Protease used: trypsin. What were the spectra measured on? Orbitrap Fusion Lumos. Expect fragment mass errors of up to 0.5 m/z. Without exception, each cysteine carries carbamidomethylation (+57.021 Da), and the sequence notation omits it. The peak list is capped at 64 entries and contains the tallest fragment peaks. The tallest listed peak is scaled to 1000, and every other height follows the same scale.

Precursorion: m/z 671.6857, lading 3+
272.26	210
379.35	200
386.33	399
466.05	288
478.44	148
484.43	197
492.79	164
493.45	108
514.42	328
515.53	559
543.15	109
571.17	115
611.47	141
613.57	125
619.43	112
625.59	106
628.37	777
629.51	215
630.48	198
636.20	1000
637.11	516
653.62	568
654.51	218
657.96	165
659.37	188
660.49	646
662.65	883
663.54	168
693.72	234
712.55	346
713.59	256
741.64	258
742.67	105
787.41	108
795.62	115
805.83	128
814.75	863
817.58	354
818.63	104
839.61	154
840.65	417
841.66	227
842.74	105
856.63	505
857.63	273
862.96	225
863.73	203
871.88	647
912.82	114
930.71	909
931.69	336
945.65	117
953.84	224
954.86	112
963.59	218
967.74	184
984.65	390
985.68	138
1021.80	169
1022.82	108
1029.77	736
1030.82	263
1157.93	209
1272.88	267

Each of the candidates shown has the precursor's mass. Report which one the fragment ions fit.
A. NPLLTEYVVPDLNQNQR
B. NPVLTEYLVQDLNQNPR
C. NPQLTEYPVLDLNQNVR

B - NPVLTEYLVQDLNQNPR.

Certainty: high
Identified fragments:
272.26,y2
386.33,y3
466.05,b8(2+)
492.79,y8(2+)
514.42,y4
515.53,b9(2+)
611.47,y5-NH3
628.37,y5
629.51,y5+i
693.72,b12(2+)
741.64,y6
742.67,y6+i
795.62,y13(2+)
805.83,b14-H2O(2+)
814.75,b14(2+)
817.58,b7
818.63,b7+i
839.61,y7-NH3
856.63,y7
857.63,y7+i
871.88,b15(2+)
930.71,b8
931.69,b8+i
984.65,y8
985.68,y8+i
1029.77,b9
1030.82,b9+i
1157.93,b10
1272.88,b11